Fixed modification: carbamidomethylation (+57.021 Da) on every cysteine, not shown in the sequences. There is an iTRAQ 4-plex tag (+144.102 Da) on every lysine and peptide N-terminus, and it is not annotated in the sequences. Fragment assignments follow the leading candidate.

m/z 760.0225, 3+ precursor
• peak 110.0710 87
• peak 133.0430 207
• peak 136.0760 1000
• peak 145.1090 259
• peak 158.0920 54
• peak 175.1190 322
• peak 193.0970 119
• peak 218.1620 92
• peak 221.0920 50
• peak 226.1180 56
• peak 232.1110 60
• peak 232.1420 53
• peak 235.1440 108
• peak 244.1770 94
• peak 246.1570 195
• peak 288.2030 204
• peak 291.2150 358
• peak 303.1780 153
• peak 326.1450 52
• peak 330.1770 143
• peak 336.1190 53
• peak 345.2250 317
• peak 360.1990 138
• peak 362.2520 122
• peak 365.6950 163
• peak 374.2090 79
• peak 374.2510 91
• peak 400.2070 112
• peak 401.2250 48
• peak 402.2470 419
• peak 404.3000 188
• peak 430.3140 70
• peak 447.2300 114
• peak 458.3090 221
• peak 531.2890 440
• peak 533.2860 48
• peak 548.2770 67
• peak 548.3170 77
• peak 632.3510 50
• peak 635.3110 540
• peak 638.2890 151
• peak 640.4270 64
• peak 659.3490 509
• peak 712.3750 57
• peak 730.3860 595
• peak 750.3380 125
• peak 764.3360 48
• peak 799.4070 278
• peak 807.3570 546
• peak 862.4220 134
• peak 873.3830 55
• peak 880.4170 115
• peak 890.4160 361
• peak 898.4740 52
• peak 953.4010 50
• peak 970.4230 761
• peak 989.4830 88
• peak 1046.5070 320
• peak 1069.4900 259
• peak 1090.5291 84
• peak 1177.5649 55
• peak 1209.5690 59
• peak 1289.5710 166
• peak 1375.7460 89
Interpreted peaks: y1 +R = 175.1190, y3 +GQ = 360.1990, y4 +S = 447.2300, y5 +T = 548.2770, y6 +S = 635.3110, y7 +D = 750.3380, y8 +G = 807.3570, y9 +Y = 970.4230, y10 +V = 1069.4900, y12 +GY = 1289.5710, b1 +S = 232.1420, b2 +A = 303.1780, b3 +V = 402.2470, b4 +E = 531.2890, b5 +Q = 659.3490, b6 +A = 730.3860, b7 +C = 890.4160, b8 +V = 989.4830, b9 +G = 1046.5070, b10 +Y = 1209.5690, y1-NH3 = 158.0920, y9-NH3 = 953.4010, b6-H2O = 712.3750, b7-NH3 = 873.3830, a3 = 374.2510, a7 = 862.4220, internal GY-CO = 193.0970, internal GY = 221.0920, internal YGD = 336.1190, immonium C(cam) = 133.0430, immonium Y = 136.0760, whole tag = 145.1090
ID: SAVEQACVGYVYGDSTSGQR - confident
Modifications: only the fixed ones
Theoretical neutral mass: 2277.0454 Da
Backbone bonds with an ion: 18 of 19
Protein match: Sterol carrier protein 2 (Scp2, P32020)
Location: 55-74
Taxon: Mus musculus
Specificity: one end was not made by the enzyme
Order taken from the database: G18-Q19

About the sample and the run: Origin (species): Mus musculus. The proteins were cleaved with trypsin. Instrument: Q Exactive.